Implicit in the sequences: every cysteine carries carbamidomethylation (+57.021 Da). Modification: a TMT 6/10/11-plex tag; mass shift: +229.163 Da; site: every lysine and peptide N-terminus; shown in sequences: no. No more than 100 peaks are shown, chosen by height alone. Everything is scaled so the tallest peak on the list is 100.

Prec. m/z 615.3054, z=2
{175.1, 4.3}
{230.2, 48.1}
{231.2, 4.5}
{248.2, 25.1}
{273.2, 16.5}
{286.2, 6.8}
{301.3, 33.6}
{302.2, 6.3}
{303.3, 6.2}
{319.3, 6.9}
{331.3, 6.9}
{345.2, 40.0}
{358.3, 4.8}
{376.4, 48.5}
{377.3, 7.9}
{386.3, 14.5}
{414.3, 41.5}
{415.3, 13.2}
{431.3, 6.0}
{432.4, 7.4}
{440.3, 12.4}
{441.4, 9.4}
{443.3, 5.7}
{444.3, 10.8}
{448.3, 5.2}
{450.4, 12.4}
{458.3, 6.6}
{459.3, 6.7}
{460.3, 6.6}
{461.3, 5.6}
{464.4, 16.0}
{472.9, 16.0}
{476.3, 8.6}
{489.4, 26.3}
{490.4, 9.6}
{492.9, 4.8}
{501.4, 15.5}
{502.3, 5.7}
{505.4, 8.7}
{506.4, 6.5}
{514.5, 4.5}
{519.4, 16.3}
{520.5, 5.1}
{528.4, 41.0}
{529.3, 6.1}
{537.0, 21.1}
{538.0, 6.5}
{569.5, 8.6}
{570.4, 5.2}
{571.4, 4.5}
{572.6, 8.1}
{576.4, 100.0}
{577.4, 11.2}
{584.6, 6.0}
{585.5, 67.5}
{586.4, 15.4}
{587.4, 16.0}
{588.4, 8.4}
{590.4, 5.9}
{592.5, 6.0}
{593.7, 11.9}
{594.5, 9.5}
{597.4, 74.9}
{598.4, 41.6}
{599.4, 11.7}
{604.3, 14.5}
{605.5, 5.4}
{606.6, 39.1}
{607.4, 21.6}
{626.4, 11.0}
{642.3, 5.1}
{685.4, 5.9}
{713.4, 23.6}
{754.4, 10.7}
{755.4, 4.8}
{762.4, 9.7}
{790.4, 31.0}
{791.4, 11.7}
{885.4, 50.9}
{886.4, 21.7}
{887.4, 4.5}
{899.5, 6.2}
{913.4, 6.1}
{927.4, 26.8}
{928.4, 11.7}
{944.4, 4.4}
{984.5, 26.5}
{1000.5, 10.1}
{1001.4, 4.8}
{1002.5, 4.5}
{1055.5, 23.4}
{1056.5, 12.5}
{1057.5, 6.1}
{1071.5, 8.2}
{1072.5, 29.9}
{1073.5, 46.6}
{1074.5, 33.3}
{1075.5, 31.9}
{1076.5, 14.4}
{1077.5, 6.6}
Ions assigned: y(1) (175.1); y(3) (440.3); y(4) (626.4); y(5) (754.4); y(6) (885.4); y(6)^2 (443.3); b(1) (345.2); b(2) (476.3); b(3) (604.3); b(4) (790.4); b(5) (927.4); b(5)^2 (464.4); b(6) (1055.5); b(6)^2 (528.4); y(2)-17 (286.2); b(2)-18 (458.3); a(2) (448.3); a(3) (576.4); a(4) (762.4); a(5) (899.5); precursor-18^2 (606.6); b(3) 13C (605.5); y(5) 13C (755.4); b(4) 13C (791.4); y(6) 13C (886.4); b(5) 13C (928.4); b(6) 13C (1056.5)
Suggested sequence: DMQWHQR [0.98]
Mods: only the fixed ones; Formula: C50[13C]4H81N16[15N]O14S; Mass error: -0.9 ppm; Matched intensity: 33%

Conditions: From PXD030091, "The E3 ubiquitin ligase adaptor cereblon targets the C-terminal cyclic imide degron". Species listed for the study: Homo sapiens and Bos taurus. The sample was digested using trypsin. Recorded with CID fragmentation (instrument: Orbitrap Fusion Lumos). Low-resolution MS/MS; allow 0.5 m/z on fragment masses.